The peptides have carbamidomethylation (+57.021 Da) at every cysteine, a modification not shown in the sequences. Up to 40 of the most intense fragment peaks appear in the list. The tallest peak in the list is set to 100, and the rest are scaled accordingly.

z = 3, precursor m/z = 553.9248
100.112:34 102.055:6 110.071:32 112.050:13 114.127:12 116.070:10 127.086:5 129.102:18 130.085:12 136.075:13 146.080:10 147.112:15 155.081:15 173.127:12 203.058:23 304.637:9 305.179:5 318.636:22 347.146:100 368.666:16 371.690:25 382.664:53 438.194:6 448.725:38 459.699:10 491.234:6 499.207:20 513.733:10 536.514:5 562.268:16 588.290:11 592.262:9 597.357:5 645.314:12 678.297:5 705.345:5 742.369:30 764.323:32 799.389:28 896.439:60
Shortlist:
  [Acetyl]-CAPQHGAPGPGPADASK [good, 90%]
Formula: C69H106N22O24S
Precursor error: +3.3 ppm
Cleavages seen: 9 of 16
Neutral mass: 1658.753 Da
Fragment ions:
m/z 347.146: b6(2+)
m/z 896.439: y10
m/z 382.664: b7(2+)
m/z 448.725: y10(2+)
m/z 764.323: b7
m/z 110.071: imm H
m/z 742.369: y8
m/z 799.389: y9
m/z 371.690: y8(2+)
m/z 318.636: b5(2+)
m/z 129.102: y1-H2O
m/z 155.081: int. PG
m/z 147.112: y1
m/z 645.314: y7
m/z 130.085: y1-NH3
m/z 588.290: y6
m/z 459.699: b9(2+)
m/z 438.194: int. PGPAD
m/z 491.234: int. PQHGA
m/z 305.179: y3
m/z 127.086: int. PG-CO
m/z 678.297: b14(2+)

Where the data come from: Species sampled: Homo sapiens. The sample: material: cultured cells; method: SILAC triplex (light, medium, heavy), Q Exactive HCD DDA; mixed cell types: embryonic stem cells, embryonic stem cell-derived MSC, bone marrow-derived MSC; extract: chromatin-bound protein fraction; fraction: 11. The fragmentation method was HCD.